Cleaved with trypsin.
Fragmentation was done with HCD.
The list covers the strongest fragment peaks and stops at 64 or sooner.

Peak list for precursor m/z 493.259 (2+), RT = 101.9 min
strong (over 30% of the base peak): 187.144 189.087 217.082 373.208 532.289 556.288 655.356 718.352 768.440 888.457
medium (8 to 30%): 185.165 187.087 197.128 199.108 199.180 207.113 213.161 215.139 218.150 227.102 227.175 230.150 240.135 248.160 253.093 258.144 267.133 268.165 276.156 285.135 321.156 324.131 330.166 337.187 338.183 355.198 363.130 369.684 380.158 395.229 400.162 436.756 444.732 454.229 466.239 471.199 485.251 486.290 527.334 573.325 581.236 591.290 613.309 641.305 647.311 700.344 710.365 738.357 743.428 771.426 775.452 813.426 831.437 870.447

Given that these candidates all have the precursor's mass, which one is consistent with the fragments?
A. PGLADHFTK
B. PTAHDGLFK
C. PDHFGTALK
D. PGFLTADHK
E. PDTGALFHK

Option A. The b and y ions that match come to 13 for A, 3 for B, 2 for C, 3 for D and 2 for E.

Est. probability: 99%
Fragment matches: 248.160 y2 | 395.229 y3 | 532.289 y4 | 647.311 y5 | 718.352 y6 | 831.437 y7 | 888.457 y8 | 444.732 y8^2 | 268.165 b3 | 454.229 b5 | 591.290 b6 | 738.357 b7 | 369.684 b7^2 | 230.150 y2-H2O | 700.344 y6-H2O | 813.426 y7-H2O | 870.447 y8-H2O | 710.365 a7 | 324.131 int ADH | 400.162 int DHF | 471.199 int ADHF